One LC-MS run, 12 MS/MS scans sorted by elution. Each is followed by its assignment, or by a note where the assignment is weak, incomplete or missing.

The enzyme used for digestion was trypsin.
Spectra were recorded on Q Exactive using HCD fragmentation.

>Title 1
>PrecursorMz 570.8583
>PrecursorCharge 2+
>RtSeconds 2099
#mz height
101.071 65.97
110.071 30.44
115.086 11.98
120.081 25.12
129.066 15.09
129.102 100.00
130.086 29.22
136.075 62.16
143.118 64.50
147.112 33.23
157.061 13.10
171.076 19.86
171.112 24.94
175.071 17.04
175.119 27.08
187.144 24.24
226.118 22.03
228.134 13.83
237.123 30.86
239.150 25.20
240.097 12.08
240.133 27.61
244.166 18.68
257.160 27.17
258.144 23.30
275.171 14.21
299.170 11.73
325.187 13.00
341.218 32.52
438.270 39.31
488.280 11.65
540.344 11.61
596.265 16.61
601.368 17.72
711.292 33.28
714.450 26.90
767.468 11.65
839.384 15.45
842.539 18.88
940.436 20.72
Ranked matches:
#1 GLQKILNVQK (confidence 0.99)
Chemical formula: C51H93N15O14
Monoisotopic mass: 1139.7026 Da
What each peak is:
- 101.07: Imm-Q
- 129.10: y1-H2O
- 130.09: y1-NH3
- 143.12: a2
- 147.11: y1
- 171.11: b2
- 257.16: y2-H2O
- 258.14: y2-NH3
- 275.17: y2
- 299.17: b3
- 341.22: internal-ILN
- 488.28: y4
- 540.34: b5
- 601.37: y5
- 714.45: y6
- 767.47: b7
- 842.54: y7

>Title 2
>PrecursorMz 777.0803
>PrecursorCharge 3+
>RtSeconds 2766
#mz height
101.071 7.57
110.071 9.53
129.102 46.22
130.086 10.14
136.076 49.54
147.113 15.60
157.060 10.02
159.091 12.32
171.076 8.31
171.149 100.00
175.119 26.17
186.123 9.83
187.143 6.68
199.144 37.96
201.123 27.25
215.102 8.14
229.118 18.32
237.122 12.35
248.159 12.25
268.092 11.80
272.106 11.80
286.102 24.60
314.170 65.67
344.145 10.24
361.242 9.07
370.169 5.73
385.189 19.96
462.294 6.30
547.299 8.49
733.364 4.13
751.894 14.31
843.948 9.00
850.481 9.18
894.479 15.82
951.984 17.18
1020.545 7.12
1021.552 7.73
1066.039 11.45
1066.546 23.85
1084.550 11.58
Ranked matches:
#1 VVDLDTGKTLGVNQRGELC(+57.02)VR (confidence 0.90)
Chemical formula: C97H169N31O33S
Monoisotopic mass: 2328.2220 Da
What each peak is:
- 101.07: Imm-Q
- 171.15: a2
- 175.12: y1
- 186.12: internal-GK
- 199.14: b2
- 201.12: internal-DL-CO
- 215.10: internal-VD
- 229.12: internal-DL
- 314.17: b3
- 344.15: internal-DLD
- 547.30: y4
- 733.36: y6
- 843.95: y15(2+)
- 894.48: y16(2+)
- 951.98: y17(2+)
- 1066.04: y19(2+)
- 1066.55: y19(2+) 13C

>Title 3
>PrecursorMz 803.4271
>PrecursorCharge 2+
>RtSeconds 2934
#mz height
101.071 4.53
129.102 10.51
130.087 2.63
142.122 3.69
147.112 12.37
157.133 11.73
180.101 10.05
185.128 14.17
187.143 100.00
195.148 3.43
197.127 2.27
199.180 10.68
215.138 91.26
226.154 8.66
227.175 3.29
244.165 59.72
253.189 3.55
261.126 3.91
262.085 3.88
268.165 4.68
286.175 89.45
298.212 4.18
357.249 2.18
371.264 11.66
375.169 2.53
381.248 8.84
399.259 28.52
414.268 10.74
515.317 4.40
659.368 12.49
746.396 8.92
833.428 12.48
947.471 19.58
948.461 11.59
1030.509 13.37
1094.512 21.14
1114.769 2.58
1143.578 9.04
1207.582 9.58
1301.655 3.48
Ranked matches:
#1 TIALIM(+15.99)NSSGSTGLPK (confidence 0.99)
Chemical formula: C68H120N18O24S
Monoisotopic mass: 1604.8444 Da
What each peak is:
- 129.10: y1-H2O
- 130.09: y1-NH3
- 147.11: y1
- 157.13: internal-IA-CO
- 185.13: internal-IA
- 187.14: a2
- 197.13: b2-H2O
- 199.18: internal-LI-CO
- 215.14: b2
- 226.15: y2-H2O
- 227.18: internal-LI
- 244.17: y2
- 261.13: internal-IM(+15.99)
- 262.09: internal-M(+15.99)N
- 268.17: b3-H2O
- 286.18: b3
- 298.21: internal-IAL
- 357.25: y3
- 371.26: a4
- 375.17: internal-IM(+15.99)N
- 381.25: b4-H2O
- 399.26: b4
- 414.27: y4
- 515.32: y5
- 659.37: b6
- 746.40: y8
- 833.43: y9
- 947.47: b9
- 1030.51: y11-CH4SO
- 1094.51: y11
- 1207.58: y12

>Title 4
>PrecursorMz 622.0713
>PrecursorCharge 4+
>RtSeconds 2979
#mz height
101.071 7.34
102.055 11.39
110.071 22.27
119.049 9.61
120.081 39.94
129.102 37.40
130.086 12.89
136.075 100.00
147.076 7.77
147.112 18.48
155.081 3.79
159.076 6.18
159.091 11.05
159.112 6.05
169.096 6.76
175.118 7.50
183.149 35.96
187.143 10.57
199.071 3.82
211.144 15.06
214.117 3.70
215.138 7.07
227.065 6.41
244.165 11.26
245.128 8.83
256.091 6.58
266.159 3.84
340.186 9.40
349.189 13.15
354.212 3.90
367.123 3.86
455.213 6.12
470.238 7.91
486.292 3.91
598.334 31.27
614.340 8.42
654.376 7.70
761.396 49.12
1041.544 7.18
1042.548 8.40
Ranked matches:
#1 KGPAPFYPLEDGTAGEQLHKAMK (confidence 0.90)
Chemical formula: C112H173N29O33S
Monoisotopic mass: 2484.2471 Da
What each peak is:
- 101.07: Imm-Q
- 102.06: Imm-E
- 110.07: Imm-H
- 120.08: Imm-F
- 129.10: y1-H2O
- 130.09: y1-NH3
- 136.08: Imm-Y
- 147.11: y1
- 155.08: internal-GP
- 159.08: internal-GT
- 169.10: b2-NH3
- 183.15: internal-PL-CO
- 211.14: internal-PL
- 245.13: internal-PF
- 266.16: internal-HK
- 340.19: internal-PLE
- 349.19: y3
- 354.21: b4
- 455.21: internal-PLED
- 598.33: b6
- 614.34: y5
- 761.40: b7
- 1041.54: y9
- 1042.55: y9 13C

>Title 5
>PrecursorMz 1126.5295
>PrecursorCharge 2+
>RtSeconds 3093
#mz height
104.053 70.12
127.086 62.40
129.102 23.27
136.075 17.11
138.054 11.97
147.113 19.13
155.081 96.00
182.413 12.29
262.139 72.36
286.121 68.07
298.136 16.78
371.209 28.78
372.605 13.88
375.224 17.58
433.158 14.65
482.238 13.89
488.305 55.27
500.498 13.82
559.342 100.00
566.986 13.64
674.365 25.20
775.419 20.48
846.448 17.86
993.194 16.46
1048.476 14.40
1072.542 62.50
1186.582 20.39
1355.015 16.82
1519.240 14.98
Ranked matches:
#1 GPMIM(+15.99)SGYVNDPEATNALIDK (confidence 0.90)
Chemical formula: C96H154N24O34S2
Monoisotopic mass: 2251.0501 Da
What each peak is:
- 104.05: Imm-M
- 127.09: a2
- 129.10: y1-H2O
- 136.08: Imm-Y
- 147.11: y1
- 155.08: b2
- 262.14: y2
- 286.12: b3
- 298.14: internal-PEA
- 375.22: y3
- 482.24: b5-CH4SO
- 488.31: y4
- 559.34: y5
- 1186.58: y11

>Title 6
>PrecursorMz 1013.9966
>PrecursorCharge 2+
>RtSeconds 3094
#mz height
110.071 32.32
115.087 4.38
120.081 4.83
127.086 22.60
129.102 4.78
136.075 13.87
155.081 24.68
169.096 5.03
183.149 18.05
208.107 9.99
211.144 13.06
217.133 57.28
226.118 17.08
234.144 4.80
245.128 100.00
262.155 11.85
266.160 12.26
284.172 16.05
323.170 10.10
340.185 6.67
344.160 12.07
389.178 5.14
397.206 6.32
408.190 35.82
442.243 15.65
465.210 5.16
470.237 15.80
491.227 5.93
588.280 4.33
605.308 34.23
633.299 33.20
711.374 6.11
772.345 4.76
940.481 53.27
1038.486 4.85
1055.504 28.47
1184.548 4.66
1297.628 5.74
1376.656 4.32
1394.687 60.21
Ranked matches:
#1 GPAPFYPLEDGTAGEQLHK (confidence 0.99)
Chemical formula: C92H135N23O29
Monoisotopic mass: 2025.9796 Da
What each peak is:
- 110.07: Imm-H
- 120.08: Imm-F
- 127.09: a2
- 129.10: y1-H2O
- 136.08: Imm-Y
- 155.08: b2
- 169.10: internal-PA
- 183.15: internal-PL-CO
- 208.11: b3-H2O
- 211.14: internal-PL
- 217.13: internal-PF-CO
- 226.12: b3
- 245.13: internal-PF
- 266.16: y2-H2O
- 284.17: y2
- 323.17: b4
- 340.19: internal-PLE
- 408.19: internal-PFY
- 442.24: a5
- 470.24: b5
- 605.31: a6
- 633.30: b6
- 711.37: y6
- 940.48: y9
- 1038.49: y10-NH3
- 1055.50: y10
- 1184.55: y11
- 1297.63: y12
- 1394.69: y13

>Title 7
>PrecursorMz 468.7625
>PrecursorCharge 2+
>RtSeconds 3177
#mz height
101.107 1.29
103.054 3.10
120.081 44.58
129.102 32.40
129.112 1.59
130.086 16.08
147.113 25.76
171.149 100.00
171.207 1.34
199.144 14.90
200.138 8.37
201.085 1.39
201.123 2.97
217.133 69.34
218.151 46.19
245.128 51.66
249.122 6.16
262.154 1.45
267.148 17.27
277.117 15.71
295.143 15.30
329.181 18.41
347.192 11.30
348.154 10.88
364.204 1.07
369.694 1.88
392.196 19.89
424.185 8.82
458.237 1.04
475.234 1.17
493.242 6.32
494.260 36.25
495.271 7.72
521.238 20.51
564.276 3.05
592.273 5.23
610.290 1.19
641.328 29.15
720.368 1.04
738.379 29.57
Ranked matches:
#1 VVPFFEAK (confidence 0.99)
Chemical formula: C47H69N9O11
Monoisotopic mass: 935.5117 Da
What each peak is:
- 101.11: Imm-K
- 120.08: Imm-F
- 129.10: y1-H2O
- 130.09: y1-NH3
- 147.11: y1
- 171.15: a2
- 199.14: b2
- 200.14: y2-H2O
- 201.09: internal-EA
- 201.12: y2-NH3
- 217.13: internal-PF-CO
- 218.15: y2
- 245.13: internal-PF
- 249.12: internal-FE-CO
- 267.15: internal-FF-CO
- 277.12: internal-FE
- 295.14: internal-FF
- 329.18: y3-H2O
- 347.19: y3
- 348.15: internal-FEA
- 369.69: y6(2+)
- 392.20: internal-PFF
- 424.19: internal-FFE
- 494.26: y4
- 521.24: internal-PFFE
- 592.27: internal-PFFEA
- 641.33: y5
- 720.37: y6-H2O
- 738.38: y6

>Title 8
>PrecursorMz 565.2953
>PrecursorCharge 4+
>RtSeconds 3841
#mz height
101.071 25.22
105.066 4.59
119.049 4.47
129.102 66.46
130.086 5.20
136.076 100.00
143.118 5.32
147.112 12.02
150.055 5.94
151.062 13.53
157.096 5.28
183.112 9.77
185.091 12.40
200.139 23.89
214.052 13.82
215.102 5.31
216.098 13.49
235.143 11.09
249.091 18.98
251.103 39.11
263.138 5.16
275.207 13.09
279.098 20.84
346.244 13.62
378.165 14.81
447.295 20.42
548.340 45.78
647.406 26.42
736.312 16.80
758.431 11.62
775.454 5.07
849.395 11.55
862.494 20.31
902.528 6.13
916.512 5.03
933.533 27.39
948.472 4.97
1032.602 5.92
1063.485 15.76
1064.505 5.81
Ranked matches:
#1 TM(+15.99)TEKEIVDYVASQVTTAKK (confidence 0.99)
Chemical formula: C97H164N24O35S
Monoisotopic mass: 2257.1512 Da
What each peak is:
- 101.07: Imm-Q
- 129.10: y1-H2O
- 130.09: y1-NH3
- 136.08: Imm-Y
- 147.11: y1
- 185.09: b2-CH4SO
- 200.14: internal-AK
- 215.10: internal-VD
- 216.10: internal-SQ
- 235.14: internal-YV-CO
- 249.09: b2
- 251.10: internal-DY-CO
- 263.14: internal-YV
- 275.21: y2
- 279.10: internal-DY
- 346.24: y3
- 378.17: internal-VDY
- 447.30: y4
- 548.34: y5
- 647.41: y6
- 736.31: b6
- 758.43: y7-NH3
- 775.45: y7
- 849.40: b7
- 862.49: y8
- 916.51: y9-NH3
- 933.53: y9
- 948.47: b8
- 1032.60: y10
- 1063.49: b9

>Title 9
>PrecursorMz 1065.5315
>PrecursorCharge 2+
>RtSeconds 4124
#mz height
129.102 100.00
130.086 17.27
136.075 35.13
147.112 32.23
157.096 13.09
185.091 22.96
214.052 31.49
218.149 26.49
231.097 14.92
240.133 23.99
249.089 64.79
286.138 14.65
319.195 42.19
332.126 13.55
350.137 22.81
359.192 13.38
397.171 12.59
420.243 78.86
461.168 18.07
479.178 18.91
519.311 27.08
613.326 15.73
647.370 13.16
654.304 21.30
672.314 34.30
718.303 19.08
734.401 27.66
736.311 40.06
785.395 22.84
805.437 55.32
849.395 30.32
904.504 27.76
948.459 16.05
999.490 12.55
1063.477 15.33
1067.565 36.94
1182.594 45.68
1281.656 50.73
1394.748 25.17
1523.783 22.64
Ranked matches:
#1 TM(+15.99)TEKEIVDYVASQVTTAK (confidence 0.99)
Chemical formula: C91H152N22O34S
Monoisotopic mass: 2129.0562 Da
What each peak is:
- 129.10: y1-H2O
- 130.09: y1-NH3
- 136.08: Imm-Y
- 147.11: y1
- 185.09: b2-CH4SO
- 218.15: y2
- 231.10: internal-TE
- 249.09: b2
- 286.14: b3-CH4SO
- 319.20: y3
- 332.13: b3-H2O
- 350.14: b3
- 359.19: internal-TEK
- 420.24: y4
- 461.17: b4-H2O
- 479.18: b4
- 519.31: y5
- 647.37: y6
- 654.30: b11-H2O(2+)
- 672.31: b6-CH4SO
- 718.30: b6-H2O
- 734.40: y7
- 736.31: b6
- 785.40: b7-CH4SO
- 805.44: y8
- 849.40: b7
- 904.50: y9
- 948.46: b8
- 999.49: b9-CH4SO
- 1067.57: y10
- 1182.59: y11
- 1281.66: y12
- 1394.75: y13
- 1523.78: y14

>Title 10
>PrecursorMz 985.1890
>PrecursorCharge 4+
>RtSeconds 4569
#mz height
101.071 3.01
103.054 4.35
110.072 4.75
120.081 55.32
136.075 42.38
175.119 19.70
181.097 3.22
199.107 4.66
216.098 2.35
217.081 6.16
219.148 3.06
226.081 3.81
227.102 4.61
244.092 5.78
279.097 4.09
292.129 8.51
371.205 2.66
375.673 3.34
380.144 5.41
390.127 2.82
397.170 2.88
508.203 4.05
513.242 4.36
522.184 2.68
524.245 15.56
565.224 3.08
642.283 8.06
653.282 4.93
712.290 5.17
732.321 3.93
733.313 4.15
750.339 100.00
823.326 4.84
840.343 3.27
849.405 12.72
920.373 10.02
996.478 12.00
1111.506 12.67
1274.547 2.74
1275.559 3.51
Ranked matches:
#1 TDYQGFQSM(+15.99)YTFVTSHLPPGFNEYDFVPESFDR (confidence 0.85)
#2 something unlisted (confidence 0.15)
Chemical formula: C181H245N41O57S
Monoisotopic mass: 3936.7254 Da
What each peak is:
- 101.07: Imm-Q
- 110.07: Imm-H
- 120.08: Imm-F
- 136.08: Imm-Y
- 175.12: y1
- 199.11: internal-PE-CO
- 216.10: internal-QS
- 217.08: b2
- 226.08: internal-NE-H2O
- 227.10: internal-PE
- 244.09: internal-NE
- 279.10: internal-DY
- 292.13: internal-YQ
- 375.67: y6(2+)
- 380.14: b3
- 508.20: b4
- 513.24: internal-PPGFN
- 522.18: internal-NEYD
- 524.25: y4
- 565.22: b5
- 642.28: internal-PPGFNE
- 653.28: y5
- 712.29: b6
- 732.32: y6-H2O
- 733.31: y6-NH3
- 750.34: y6
- 823.33: b7-NH3
- 840.34: b7
- 849.41: y7
- 996.48: y8
- 1111.51: y9

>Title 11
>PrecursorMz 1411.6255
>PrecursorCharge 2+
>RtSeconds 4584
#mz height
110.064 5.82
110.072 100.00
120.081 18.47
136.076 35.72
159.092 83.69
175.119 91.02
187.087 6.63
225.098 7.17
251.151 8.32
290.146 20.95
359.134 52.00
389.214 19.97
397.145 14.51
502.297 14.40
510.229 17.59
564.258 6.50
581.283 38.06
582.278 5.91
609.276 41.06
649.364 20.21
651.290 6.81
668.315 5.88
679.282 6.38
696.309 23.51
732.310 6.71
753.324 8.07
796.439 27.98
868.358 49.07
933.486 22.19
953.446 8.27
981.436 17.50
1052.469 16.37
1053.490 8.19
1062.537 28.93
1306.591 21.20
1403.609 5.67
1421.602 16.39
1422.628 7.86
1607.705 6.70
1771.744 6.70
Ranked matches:
#1 DGWLHSGDIAYWDEDEHFFIVDR (confidence 0.50)
#2 DGWLHSGDLAYWDEDEHFFIVDR (confidence 0.50)
The sequence fits with Ile and with Leu.
What each peak is under the best match:
- 110.07: Imm-H
- 120.08: Imm-F
- 136.08: Imm-Y
- 159.09: Imm-W
- 175.12: y1
- 225.10: internal-HS
- 251.15: internal-LH
- 290.15: y2
- 359.13: b3
- 389.21: y3
- 397.15: internal-HSGD
- 502.30: y4
- 581.28: a5
- 609.28: b5
- 649.36: y5
- 668.32: a6
- 696.31: b6
- 753.32: b7
- 796.44: y6
- 868.36: b8
- 933.49: y7
- 953.45: a9
- 981.44: b9
- 1052.47: b10
- 1062.54: y8
- 1306.59: y10
- 1403.61: y11-H2O
- 1607.71: y12

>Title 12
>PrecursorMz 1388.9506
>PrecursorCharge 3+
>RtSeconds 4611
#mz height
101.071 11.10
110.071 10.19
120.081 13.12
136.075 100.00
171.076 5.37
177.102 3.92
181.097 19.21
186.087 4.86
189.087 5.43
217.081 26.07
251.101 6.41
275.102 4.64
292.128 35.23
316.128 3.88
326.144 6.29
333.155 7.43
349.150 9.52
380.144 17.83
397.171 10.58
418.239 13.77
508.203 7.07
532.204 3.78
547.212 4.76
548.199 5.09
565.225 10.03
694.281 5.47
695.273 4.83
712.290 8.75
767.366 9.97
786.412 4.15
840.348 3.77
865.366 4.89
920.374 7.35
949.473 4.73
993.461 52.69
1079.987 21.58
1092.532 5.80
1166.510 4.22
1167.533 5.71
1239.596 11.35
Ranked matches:
#1 TDYQGFQSMYTFVTSHLPPGFNEYDFVPESFDRDK (confidence 0.90)
Chemical formula: C191H262N44O60S
Monoisotopic mass: 4163.8524 Da
What each peak is:
- 101.07: Imm-Q
- 110.07: Imm-H
- 120.08: Imm-F
- 136.08: Imm-Y
- 186.09: internal-QG
- 189.09: a2
- 217.08: b2
- 292.13: internal-YQ
- 326.14: internal-TSH
- 333.16: internal-QGF
- 349.15: internal-YQG
- 380.14: b3
- 418.24: y3
- 508.20: b4
- 547.21: b5-H2O
- 548.20: b5-NH3
- 565.23: b5
- 694.28: b6-H2O
- 712.29: b6
- 767.37: y6
- 840.35: b7
- 993.46: y8
- 1079.99: y18(2+)
- 1092.53: y9
- 1239.60: y10